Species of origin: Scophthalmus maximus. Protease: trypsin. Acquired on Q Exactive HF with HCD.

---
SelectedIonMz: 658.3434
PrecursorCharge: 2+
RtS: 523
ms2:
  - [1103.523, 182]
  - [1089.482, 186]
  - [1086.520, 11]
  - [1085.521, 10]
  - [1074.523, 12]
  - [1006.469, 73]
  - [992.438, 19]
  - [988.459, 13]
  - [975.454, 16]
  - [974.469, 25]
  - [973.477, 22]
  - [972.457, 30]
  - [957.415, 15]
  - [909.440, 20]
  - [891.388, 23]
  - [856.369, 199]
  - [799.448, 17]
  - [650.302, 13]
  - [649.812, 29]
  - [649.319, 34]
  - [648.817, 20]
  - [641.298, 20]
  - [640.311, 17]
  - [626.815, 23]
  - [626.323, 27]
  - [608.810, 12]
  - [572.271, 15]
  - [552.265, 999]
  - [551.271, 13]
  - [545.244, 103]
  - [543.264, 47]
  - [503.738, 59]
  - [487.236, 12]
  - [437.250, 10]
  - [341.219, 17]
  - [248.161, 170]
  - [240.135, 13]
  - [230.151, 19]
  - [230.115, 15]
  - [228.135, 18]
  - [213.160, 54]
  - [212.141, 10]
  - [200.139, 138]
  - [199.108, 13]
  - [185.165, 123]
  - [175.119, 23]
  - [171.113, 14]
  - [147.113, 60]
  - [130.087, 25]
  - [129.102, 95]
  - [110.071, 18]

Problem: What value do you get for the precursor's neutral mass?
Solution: 1314.672 Da = 2 × (m/z − 1.00728).

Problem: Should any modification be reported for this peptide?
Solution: No reportable modification.

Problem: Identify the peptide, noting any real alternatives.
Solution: VIPPTQESTDTK
Est. probability: 99%

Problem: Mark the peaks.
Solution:
129.102: y1-H2O
130.087: y1-NH3
147.113: y1
171.113: int. PT-CO
185.165: a2
199.108: int. PT
213.160: b2
230.115: int. TQ
230.151: y2-H2O
248.161: y2
503.738: y9++
543.264: y10-H2O++
551.271: y5
552.265: y10++
608.810: y11++
988.459: y9-H2O
1006.469: y9
1085.521: y10-H2O
1086.520: y10-H2O isotope
1103.523: y10

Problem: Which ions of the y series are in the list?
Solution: y1, y2, y5, y9, y10 and y11.

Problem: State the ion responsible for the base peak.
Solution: The ion y10++ accounts for m/z 552.265: the last 10 residues (PPTQESTDTK), charge 2+.

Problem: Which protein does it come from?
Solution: Hypoxia up-regulated protein 1 (F2P81_009228, A0A6A4T6F6), residues 1812 to 1823; it is shared, with other genes numbering 1.

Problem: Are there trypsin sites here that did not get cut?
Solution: Missed cleavages: none.